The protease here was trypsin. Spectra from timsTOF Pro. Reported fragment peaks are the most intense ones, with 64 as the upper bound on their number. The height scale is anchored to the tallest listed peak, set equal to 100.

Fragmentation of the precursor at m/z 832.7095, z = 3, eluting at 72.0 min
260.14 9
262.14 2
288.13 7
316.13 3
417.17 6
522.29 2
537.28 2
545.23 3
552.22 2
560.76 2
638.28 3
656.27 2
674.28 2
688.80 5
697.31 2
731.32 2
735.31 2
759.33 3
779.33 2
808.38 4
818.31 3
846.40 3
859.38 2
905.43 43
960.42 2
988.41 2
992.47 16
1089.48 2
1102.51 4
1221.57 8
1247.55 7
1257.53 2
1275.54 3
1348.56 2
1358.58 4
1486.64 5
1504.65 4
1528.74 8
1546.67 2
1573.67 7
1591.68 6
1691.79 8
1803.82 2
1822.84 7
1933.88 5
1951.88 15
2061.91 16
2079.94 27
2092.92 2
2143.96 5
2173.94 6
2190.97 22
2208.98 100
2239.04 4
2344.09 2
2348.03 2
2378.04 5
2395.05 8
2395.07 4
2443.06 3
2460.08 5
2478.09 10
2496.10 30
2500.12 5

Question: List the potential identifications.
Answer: TWEQEMYHGLTQSPGNDFIDK
P(correct): 99%
Close rivals: none close

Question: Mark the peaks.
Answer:
m/z 260.14: a2
m/z 262.14: y2
m/z 288.13: b2
m/z 316.13: int WE
m/z 417.17: b3
m/z 522.29: y4
m/z 545.23: b4
m/z 560.76: y10++
m/z 638.28: b10++
m/z 656.27: b5-H2O
m/z 674.28: b5
m/z 688.80: b11++
m/z 808.38: y7
m/z 846.40: y15++
m/z 905.43: y8
m/z 992.47: y9
m/z 1102.51: y10-H2O
m/z 1221.57: y11
m/z 1247.55: a10
m/z 1257.53: b10-H2O
m/z 1275.54: b10
m/z 1358.58: b11-H2O
m/z 1486.64: b12-H2O
m/z 1504.65: b12
m/z 1528.74: y14
m/z 1573.67: b13-H2O
m/z 1591.68: b13
m/z 1691.79: y15
m/z 1822.84: y16
m/z 1933.88: y17-H2O
m/z 1951.88: y17
m/z 2061.91: y18-H2O
m/z 2079.94: y18
m/z 2190.97: y19-H2O
m/z 2208.98: y19
m/z 2378.04: y20-NH3
m/z 2395.07: y20
m/z 2496.10: parent

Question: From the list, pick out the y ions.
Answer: y2, y4, y7, y8, y9, y10, y11, y14, y15, y16, y17, y18, y19 and y20.

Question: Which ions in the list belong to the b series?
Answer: b2, b3, b4, b5, b10, b11, b12 and b13.